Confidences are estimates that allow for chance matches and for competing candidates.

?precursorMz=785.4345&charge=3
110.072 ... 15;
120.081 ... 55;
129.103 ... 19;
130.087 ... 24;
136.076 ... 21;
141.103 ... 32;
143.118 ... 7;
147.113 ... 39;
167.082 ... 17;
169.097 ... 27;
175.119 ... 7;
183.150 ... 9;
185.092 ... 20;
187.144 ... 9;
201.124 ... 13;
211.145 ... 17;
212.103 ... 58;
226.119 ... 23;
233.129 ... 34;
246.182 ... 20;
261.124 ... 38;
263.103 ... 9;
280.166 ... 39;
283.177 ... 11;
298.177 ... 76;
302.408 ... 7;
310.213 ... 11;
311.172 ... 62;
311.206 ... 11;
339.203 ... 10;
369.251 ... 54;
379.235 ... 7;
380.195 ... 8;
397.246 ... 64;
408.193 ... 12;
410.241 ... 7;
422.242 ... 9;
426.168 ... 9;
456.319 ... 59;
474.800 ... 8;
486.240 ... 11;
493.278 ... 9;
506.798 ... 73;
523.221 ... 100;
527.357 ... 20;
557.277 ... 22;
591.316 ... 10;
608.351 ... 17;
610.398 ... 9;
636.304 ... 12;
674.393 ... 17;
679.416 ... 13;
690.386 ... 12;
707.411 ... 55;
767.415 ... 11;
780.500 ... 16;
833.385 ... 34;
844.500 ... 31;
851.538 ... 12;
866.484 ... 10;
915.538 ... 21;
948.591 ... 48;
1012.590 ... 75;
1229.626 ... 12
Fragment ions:
imm(F): 120.081
y1-H2O: 129.103
y1-NH3: 130.087
imm(Y): 136.076
int PA-CO: 141.103
y1: 147.113
b2-H2O: 167.082
int PA: 169.097
int LP-CO: 183.150
b2: 185.092
int SL: 201.124
int LP: 211.145
int PN: 212.103
int PAG: 226.119
int PY-CO: 233.129
y2: 246.182
int PY: 261.124
int FD: 263.103
b3-H2O: 280.166
b3: 298.177
int LVP: 310.213
int VPN: 311.172
int LPAG: 339.203
a4: 369.251
b4-H2O: 379.235
b4: 397.246
int PYF: 408.193
int VPNV: 410.241
int YFD: 426.168
y4: 456.319
y10-CH4SO^2: 474.800
int PAGLM(ox): 486.240
y10^2: 506.798
int PYFD: 523.221
y5: 527.357
int PAGLM(ox)A: 557.277
b6-NH3: 591.316
y6-CH4SO: 610.398
int PYFDL: 636.304
y6: 674.393
a7: 679.416
b7-NH3: 690.386
b7: 707.411
y8-CH4SO: 780.500
y8: 844.500
y9-CH4SO: 851.538
y9: 915.538
y10-CH4SO: 948.591
y10: 1012.590
b11: 1229.626
Top hit: PSLVPNVPYFDLPAGLM(ox)APLVK (0.99)
Elemental formula: C112H176N24O29S
Cleavages seen: 13 of 21
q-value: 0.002
Species: Homo sapiens
Precursor neutral mass: 2353.282 Da

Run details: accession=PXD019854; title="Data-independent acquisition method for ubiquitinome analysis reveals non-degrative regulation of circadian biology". Source organism: Homo sapiens. Sample details: strain: U2OS; material: cells; treatment: MG132 (proteasome inhibitor); dose: 10 µM; time: 4 h; medium: DMEM with 10% fetal bovine serum; extract: diGly (K-ε-GG) antibody enrichment; fraction: pool P2. Enzyme: trypsin. Spectra from Q Exactive, fragmentation method HCD.